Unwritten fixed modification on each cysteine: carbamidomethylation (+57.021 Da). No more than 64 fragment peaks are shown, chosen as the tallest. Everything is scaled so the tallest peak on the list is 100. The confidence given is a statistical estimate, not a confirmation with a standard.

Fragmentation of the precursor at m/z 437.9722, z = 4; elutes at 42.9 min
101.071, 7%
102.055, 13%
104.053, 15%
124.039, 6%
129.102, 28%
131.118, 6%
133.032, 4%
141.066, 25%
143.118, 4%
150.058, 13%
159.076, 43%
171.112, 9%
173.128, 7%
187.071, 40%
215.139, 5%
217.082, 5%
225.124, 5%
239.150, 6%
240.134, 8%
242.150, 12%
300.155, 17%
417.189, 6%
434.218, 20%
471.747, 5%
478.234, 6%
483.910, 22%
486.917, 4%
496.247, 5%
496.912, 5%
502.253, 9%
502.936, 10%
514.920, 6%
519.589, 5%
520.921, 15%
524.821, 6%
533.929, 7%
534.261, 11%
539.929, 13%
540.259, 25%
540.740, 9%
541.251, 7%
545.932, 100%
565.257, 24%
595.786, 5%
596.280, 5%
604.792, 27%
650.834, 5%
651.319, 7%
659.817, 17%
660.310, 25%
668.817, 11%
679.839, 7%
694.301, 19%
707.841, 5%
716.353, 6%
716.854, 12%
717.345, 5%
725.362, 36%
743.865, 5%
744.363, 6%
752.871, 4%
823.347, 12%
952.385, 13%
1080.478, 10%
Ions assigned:
mz,ion
150.058,y1+ +M
434.218,y3+ +RQ
565.257,y4+ +M
694.301,y5+ +E
823.347,y6+ +E
952.385,y7+ +E
1080.478,y8+ +K
540.740,y8++
604.792,y9++ +K
668.817,y10++ +Q
725.362,y11++ +L
483.910,y11+++
545.932,y13+++ +GE
171.112,b2+ +LG
300.155,b3+ +E
417.189,y3-NH3+
595.786,y9-H2O++
596.280,y9-NH3++
659.817,y10-H2O++
660.310,y10-NH3++
716.353,y11-H2O++
716.854,y11-NH3++
143.118,a2+
159.076,int GE-CO
187.071,int GE
242.150,int LQ
101.071,immonium Q
102.055,immonium E
104.053,immonium M
Sequence: LGELQKKEEEMRQM
Chance of being right: 0.99
Elemental formula: C72H125N21O25S2
Theoretical neutral mass: 1747.8597 Da
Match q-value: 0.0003
Measured neutral mass: 1747.860 Da
Residues whose order the peaks leave open: R12-Q13

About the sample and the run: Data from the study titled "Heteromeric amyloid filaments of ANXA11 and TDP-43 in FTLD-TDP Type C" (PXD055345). The biological source of the sample is Homo sapiens. Sample conditions: material: prefrontal cortex, sarkosyl-insoluble filament extract; clinical group: FTLD-TDP type C; extract: sarkosyl-insoluble, chymotrypsin digest; fraction: 2. Protein digestion was performed with chymotrypsin. Mass spectrometer: Q Exactive Plus. Fragmentation method: HCD.